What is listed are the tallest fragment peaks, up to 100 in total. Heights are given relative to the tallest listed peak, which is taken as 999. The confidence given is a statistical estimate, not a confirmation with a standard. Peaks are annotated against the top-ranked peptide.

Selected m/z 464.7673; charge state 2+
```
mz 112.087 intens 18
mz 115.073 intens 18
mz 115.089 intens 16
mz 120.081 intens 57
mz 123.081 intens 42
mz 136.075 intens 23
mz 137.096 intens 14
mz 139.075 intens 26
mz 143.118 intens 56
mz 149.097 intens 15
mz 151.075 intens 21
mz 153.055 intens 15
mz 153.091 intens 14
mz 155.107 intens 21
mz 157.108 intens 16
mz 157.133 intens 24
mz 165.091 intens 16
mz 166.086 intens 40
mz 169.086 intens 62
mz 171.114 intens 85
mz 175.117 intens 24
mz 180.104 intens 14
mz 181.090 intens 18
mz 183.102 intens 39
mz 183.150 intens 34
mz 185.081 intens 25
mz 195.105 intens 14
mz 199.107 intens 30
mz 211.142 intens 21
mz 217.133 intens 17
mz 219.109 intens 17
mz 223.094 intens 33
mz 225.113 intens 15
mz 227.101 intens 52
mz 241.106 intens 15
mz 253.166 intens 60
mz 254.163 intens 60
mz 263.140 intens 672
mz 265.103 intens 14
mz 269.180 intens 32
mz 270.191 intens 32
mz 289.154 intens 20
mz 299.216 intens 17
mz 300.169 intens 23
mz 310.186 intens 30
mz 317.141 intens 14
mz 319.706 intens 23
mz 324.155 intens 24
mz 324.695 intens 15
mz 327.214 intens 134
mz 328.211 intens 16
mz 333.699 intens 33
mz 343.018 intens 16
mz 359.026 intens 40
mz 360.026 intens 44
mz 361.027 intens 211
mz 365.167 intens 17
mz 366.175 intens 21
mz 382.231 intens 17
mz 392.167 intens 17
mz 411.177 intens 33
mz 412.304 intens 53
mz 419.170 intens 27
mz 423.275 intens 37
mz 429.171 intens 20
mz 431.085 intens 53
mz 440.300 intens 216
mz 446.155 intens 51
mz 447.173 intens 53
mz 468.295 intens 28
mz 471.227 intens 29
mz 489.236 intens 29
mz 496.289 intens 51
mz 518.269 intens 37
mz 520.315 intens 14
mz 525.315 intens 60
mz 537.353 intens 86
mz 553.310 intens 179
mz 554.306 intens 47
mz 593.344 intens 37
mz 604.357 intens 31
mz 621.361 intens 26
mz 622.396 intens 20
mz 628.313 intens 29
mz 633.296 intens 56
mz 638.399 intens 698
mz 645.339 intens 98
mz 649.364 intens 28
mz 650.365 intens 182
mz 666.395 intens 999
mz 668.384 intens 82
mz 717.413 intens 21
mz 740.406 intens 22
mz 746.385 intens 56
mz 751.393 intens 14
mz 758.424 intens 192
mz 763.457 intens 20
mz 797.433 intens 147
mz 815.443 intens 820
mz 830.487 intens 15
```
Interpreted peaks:
| m/z | ion |
|---|---|
| 166.09 | y1+ |
| 263.14 | y2+ |
| 489.24 | y4+ |
| 645.34 | y5+ |
| 758.42 | y6+ |
| 815.44 | y7+ |
| 171.11 | b2+ |
| 440.30 | b4+ |
| 537.35 | b5+ |
| 269.18 | b5++ |
| 666.40 | b6+ |
| 333.70 | b6++ |
| 763.46 | b7+ |
| 382.23 | b7++ |
| 471.23 | y4-H2O+ |
| 628.31 | y5-NH3+ |
| 740.41 | y6-H2O+ |
| 797.43 | y7-H2O+ |
| 423.28 | b4-NH3+ |
| 649.36 | b6-NH3+ |
| 324.70 | b6-H2O++ |
| 143.12 | a2+ |
| 412.30 | a4+ |
| 638.40 | a6+ |
| 254.16 | int. RP |
| 324.16 | int. PEP |
| 327.21 | int. GLR |
| 496.29 | int. LRPE |
| 112.09 | immonium R-NH3 |
| 120.08 | immonium F |
Top hit: LGLRPEPF
Estimated confidence: 99%
Modified residues: none; Theoretical neutral mass: 927.5178 Da; Precursor mass error: +2.4 ppm; Cleavages seen: 7 of 7; Order taken from the database: none

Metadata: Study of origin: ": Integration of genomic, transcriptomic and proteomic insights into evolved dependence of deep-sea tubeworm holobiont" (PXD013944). Conditions of this sample: organism: Paraescarpia echinospica with endosymbiont; material: trophosome; setting: deep-sea cold seep. The proteins had been digested by trypsin. The measurements were made on LTQ Orbitrap.